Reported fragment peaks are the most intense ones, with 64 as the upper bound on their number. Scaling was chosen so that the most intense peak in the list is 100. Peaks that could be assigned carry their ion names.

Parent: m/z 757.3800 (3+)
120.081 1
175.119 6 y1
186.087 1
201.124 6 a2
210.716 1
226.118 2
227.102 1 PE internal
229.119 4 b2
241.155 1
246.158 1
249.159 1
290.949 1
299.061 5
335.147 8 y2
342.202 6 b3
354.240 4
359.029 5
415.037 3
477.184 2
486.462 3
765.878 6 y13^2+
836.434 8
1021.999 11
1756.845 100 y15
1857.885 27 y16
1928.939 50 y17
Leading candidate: DILATPEVPRPSLTWSGDC[+57.0215]R
Confidence: fairly high, 90%
Not ruled out: none found
Formula: C98H156N28O32S
Calculated mass: 2269.1161 Da
Precursor error: +0.9 ppm
Backbone bonds with an ion: 7 of 19
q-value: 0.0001
Neutral mass: 2269.118 Da
Order taken from the database: D1-I2, P6-E7, V8-D18

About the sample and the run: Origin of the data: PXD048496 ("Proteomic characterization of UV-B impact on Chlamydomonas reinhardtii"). The biological material was derived from Chlamydomonas reinhardtii. Recorded for this sample: material: cells, membrane-enriched pellet; treatment: control (UV-B blocked); time: 16 h; medium: High Salt Medium. The peptides come from proteins digested with trypsin. Acquired on Q Exactive HF.